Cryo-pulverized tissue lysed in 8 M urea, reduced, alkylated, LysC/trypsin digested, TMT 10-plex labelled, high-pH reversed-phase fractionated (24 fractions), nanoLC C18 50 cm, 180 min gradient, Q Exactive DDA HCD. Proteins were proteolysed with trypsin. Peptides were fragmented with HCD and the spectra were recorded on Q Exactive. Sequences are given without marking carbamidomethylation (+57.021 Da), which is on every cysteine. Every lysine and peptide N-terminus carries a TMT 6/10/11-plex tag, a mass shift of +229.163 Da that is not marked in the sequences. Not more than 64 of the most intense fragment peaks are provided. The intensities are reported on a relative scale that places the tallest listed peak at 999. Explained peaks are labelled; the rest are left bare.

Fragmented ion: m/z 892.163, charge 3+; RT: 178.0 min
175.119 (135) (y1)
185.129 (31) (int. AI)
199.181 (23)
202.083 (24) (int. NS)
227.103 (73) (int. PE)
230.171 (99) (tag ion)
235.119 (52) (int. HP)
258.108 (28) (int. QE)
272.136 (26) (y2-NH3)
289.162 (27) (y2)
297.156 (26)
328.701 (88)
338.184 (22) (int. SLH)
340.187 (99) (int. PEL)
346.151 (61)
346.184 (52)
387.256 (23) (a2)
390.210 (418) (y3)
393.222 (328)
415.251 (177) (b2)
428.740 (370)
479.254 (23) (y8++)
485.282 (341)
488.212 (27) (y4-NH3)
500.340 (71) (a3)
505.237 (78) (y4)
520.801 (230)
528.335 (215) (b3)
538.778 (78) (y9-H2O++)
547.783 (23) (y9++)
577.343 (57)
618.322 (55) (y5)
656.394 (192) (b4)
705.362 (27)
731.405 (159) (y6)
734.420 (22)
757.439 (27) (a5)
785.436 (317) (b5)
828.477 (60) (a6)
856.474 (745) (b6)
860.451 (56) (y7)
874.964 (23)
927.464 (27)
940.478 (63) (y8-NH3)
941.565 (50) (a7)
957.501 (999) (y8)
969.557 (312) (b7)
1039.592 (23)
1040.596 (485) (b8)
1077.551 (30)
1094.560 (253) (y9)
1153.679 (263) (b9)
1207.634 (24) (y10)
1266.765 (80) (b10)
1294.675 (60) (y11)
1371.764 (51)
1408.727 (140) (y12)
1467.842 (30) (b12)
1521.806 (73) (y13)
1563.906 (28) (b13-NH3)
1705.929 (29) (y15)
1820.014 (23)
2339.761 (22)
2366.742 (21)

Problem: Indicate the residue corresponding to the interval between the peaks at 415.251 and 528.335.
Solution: The spacing comes out at 113.084. That corresponds to leucine or isoleucine (L/I), residue mass 113.084.

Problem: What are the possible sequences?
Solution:
* GQIQEAIALINSLHPELLDTNR, 99%

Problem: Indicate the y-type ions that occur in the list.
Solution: y1, y2, y3, y4, y5, y6, y7, y8, y9, y10, y11, y12, y13 and y15.

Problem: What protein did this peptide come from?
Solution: Glucose-induced degradation protein 8 homolog (GID8, Q9NWU2), residues 77 to 98.